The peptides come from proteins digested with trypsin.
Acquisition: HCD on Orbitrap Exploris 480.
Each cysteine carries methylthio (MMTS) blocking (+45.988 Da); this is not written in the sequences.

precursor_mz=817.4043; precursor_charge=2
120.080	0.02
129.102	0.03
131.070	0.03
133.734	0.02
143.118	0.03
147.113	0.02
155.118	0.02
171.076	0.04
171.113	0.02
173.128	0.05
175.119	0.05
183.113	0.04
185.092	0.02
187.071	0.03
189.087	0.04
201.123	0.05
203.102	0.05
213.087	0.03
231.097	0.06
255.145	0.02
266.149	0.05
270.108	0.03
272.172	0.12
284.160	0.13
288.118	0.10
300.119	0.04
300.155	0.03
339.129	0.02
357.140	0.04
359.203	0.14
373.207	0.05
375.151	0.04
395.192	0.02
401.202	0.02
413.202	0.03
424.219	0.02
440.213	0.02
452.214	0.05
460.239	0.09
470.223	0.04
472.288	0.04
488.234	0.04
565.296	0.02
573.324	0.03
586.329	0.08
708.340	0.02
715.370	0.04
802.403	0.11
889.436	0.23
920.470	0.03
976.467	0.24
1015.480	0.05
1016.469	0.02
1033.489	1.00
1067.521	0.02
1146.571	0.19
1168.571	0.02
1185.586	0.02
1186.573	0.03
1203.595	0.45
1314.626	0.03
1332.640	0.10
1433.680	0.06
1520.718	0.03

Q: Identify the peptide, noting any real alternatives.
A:
1) LSTEGLGSSSENLSPR, probability 0.99

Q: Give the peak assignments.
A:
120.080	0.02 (?)
129.102	0.03 (?)
131.070	0.03 (?)
133.734	0.02 (?)
143.118	0.03 (internal-GL-CO)
147.113	0.02 (?)
155.118	0.02 (?)
171.076	0.04 (internal-ST-H2O)
171.113	0.02 (internal-GL)
173.128	0.05 (a2)
175.119	0.05 (y1)
183.113	0.04 (b2-H2O)
185.092	0.02 (internal-SP)
187.071	0.03 (internal-EG)
189.087	0.04 (internal-ST)
201.123	0.05 (b2)
203.102	0.05 (internal-TE-CO)
213.087	0.03 (internal-TE-H2O)
231.097	0.06 (internal-TE)
255.145	0.02 (y2-NH3)
266.149	0.05 (?)
270.108	0.03 (internal-TEG-H2O)
272.172	0.12 (y2)
284.160	0.13 (b3-H2O)
288.118	0.10 (internal-TEG)
300.119	0.04 (?)
300.155	0.03 (internal-EGL)
339.129	0.02 (?)
357.140	0.04 (?)
359.203	0.14 (y3)
373.207	0.05 (?)
375.151	0.04 (internal-STEG)
395.192	0.02 (?)
401.202	0.02 (internal-TEGL)
413.202	0.03 (b4-H2O)
424.219	0.02 (?)
440.213	0.02 (?)
452.214	0.05 (?)
460.239	0.09 (a5)
470.223	0.04 (b5-H2O)
472.288	0.04 (y4)
488.234	0.04 (b5)
565.296	0.02 (?)
573.324	0.03 (?)
586.329	0.08 (y5)
708.340	0.02 (y14-H2O++)
715.370	0.04 (y6)
802.403	0.11 (y7)
889.436	0.23 (y8)
920.470	0.03 (?)
976.467	0.24 (y9)
1015.480	0.05 (y10-H2O)
1016.469	0.02 (y10-NH3)
1033.489	1.00 (y10)
1067.521	0.02 (?)
1146.571	0.19 (y11)
1168.571	0.02 (?)
1185.586	0.02 (y12-H2O)
1186.573	0.03 (y12-NH3)
1203.595	0.45 (y12)
1314.626	0.03 (y13-H2O)
1332.640	0.10 (y13)
1433.680	0.06 (y14)
1520.718	0.03 (y15)

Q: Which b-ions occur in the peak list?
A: b2 and b5.

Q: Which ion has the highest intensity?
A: Ion: y10. m/z: 1033.489. Corresponds to the last 10 residues (GSSSENLSPR), charge 1+.

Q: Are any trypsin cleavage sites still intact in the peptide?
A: No.

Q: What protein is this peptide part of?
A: MINDY deubiquitinase domain-containing protein (MARPO_0108s0010, A0A2R6WCS7), residues 465 to 480.